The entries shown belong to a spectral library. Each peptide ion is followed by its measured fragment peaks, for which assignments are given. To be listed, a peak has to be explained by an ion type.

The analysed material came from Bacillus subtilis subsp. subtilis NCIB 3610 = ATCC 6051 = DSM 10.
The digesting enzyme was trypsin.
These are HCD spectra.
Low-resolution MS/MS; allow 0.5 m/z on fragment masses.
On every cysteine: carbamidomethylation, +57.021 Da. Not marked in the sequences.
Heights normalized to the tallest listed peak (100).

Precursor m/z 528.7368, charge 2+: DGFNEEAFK
{294.20, 28} y2
{302.10, 12} b3-H2O
{365.28, 22} y3
{434.30, 19} b4
{442.82, 8} y7++
{476.25, 9} y4-H2O
{494.21, 19} y4
{623.23, 24} y5
{624.24, 8} y5 13C
{737.46, 100} y6
{884.39, 11} y7
Assignment confidence: very strong, 99%